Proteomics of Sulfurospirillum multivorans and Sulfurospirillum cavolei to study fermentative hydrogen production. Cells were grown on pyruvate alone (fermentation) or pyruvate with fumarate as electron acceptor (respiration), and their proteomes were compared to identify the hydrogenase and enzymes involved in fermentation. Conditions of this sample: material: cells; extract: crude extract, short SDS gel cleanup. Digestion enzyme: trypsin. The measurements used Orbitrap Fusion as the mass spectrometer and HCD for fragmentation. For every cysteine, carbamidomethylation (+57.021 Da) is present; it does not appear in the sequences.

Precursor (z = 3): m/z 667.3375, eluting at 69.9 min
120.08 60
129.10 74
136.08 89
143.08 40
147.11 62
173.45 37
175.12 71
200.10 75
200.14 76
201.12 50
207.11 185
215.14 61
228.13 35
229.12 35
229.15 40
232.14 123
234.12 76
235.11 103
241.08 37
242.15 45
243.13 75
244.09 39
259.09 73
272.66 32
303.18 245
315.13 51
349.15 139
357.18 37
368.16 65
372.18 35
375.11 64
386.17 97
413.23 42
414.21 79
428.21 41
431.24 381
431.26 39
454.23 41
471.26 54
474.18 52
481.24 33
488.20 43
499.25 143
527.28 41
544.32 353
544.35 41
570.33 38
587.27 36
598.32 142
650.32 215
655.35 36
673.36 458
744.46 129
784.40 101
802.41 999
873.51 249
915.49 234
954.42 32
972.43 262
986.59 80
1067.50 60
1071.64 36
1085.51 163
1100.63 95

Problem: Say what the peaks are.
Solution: y1 +R = 175.12; y2 +G = 232.14; y3 +A = 303.18; y4 +Q = 431.24; y5 +I = 544.32; y5++ = 272.66; y6 +E = 673.36; y7 +E = 802.41; y8 +I = 915.49; b2 +AA = 143.08; b3 +G = 200.10; b5 +AD = 386.17; b6 +I = 499.25; b7 +V = 598.32; b11 = 972.43; b12 +L = 1085.51; y4-H2O = 413.23; y4-NH3 = 414.21; y7-H2O = 784.40; b5-H2O = 368.16; b6-H2O = 481.24; b11-H2O = 954.42; b12-H2O = 1067.50; a6 = 471.26; a7 = 570.33; int(DI-CO) = 201.12; int(IE-CO) = 215.14; int(DI) = 229.12; int(EE-H2O) = 241.08; int(IQ) = 242.15; int(IE) = 243.13; int(GAD) = 244.09; int(EE) = 259.09; int(AGAD) = 315.13; int(GADI) = 357.18; int(IEE) = 372.18; int(GSDD) = 375.11

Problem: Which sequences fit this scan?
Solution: AAGADIVGSDDLIEEIQAGR
Certainty: almost certain, 99%

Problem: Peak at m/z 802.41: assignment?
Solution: At m/z 802.41 the ion is y7, which denotes the last 7 residues (EEIQAGR), charge 1+.

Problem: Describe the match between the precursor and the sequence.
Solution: Theoretical m/z = 667.3359, thus error = +2.4 ppm.